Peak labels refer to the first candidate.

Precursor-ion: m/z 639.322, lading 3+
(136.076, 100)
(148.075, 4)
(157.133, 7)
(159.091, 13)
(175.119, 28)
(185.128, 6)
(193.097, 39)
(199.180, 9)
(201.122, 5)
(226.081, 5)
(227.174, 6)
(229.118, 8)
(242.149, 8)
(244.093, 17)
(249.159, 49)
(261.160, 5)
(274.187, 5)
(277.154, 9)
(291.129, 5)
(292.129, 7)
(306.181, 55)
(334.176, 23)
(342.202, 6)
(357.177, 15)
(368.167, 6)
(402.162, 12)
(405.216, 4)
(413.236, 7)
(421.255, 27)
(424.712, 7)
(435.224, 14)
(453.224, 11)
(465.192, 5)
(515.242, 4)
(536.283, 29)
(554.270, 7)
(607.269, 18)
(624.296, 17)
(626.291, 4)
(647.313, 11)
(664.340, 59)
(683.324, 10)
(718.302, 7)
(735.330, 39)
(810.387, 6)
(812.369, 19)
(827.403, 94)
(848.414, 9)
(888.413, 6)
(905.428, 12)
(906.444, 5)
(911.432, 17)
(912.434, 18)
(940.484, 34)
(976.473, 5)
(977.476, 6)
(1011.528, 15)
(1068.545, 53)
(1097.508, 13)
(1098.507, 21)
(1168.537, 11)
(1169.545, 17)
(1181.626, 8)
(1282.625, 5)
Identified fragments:
175.119,y1 +R
274.187,y2 +V
421.255,y3 +F
536.283,y4 +D
664.340,y5 +Q
827.403,y6 +Y
940.484,y7 +L
1011.528,y8 +A
1068.545,y9 +G
1181.626,y10 +L
334.176,b2 +[Carbamidomethyl]-YI
435.224,b3 +T
607.269,b5 +GD
735.330,b6 +Q
848.414,b7 +L
905.428,b8 +G
976.473,b9 +A
647.313,y5-NH3
718.302,b6-NH3
888.413,b8-NH3
193.097,a1
306.181,a2
157.133,int AL-CO
185.128,int AL
242.149,int QL
244.093,int DQ
249.159,int LY-CO
277.154,int LY
292.129,int YQ
357.177,int DQL
402.162,int TGDQ
405.216,int LYQ
136.076,imm Y
977.476,b9 isotope
Call: [Carbamidomethyl]-YITGDQLGALYQDFVR
Confidence: 50%

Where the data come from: Species of origin: Homo sapiens. Experimental condition: material: medulla oblongata; clinical group: normal. The digest was prepared with trypsin. Fragment spectra were generated by HCD and measured on Q Exactive HF.